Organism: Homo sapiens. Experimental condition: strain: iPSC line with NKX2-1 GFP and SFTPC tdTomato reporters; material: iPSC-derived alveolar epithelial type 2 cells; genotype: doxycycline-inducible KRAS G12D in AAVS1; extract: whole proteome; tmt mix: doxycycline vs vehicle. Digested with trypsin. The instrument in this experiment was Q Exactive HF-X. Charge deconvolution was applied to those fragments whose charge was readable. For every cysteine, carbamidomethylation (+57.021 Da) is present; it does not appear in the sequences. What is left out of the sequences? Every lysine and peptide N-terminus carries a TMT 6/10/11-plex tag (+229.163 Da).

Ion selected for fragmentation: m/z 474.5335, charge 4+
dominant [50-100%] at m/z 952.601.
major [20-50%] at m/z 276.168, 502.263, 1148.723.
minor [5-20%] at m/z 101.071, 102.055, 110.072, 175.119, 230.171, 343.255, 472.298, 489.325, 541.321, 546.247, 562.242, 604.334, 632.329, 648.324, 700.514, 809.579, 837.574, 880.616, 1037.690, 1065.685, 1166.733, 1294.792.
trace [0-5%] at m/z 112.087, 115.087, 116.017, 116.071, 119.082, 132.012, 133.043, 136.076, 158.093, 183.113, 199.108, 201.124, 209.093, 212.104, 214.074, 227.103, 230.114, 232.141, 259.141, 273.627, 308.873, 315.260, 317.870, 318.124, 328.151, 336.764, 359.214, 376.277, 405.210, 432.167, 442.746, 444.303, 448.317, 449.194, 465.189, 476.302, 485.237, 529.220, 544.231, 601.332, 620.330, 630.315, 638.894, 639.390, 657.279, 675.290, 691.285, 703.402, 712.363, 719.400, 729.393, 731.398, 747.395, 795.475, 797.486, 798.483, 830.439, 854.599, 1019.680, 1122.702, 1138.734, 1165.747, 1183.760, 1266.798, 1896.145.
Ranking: {"LKHDITQVPETR": "99%"}
Chemical formula: C78[13C]8H145N21[15N]2O24
Precursor mass error: +0.4 ppm
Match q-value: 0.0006
Precursor neutral mass: 1894.105 Da
Residues whose order the peaks leave open: none
Fragment annotation:
Q immonium 101.071
E immonium 102.055
H immonium 110.072
R-NH3 immonium 112.087
y1-NH3 158.093
y1 175.119
PE-CO internal 199.108
PE-H2O internal 209.093
TQ-H2O internal 212.104
PE internal 227.103
TQ internal 230.114
cleaved tag 230.171
y2-NH3 259.141
y2 276.168
a1 315.260
PET internal 328.151
b1 343.255
y3 405.210
y4-NH3 485.237
y4 502.263
y5 601.332
b7-H2O²⁺ 638.894
b7-NH3²⁺ 639.390
b2 700.514
y6-NH3 712.363
y6 729.393
a3 809.579
y7 830.439
b3 837.574
b4 952.601
a5 1037.690
b5 1065.685
a6 1138.734
b6-H2O 1148.723
b6 1166.733
a7 1266.798
b7 1294.792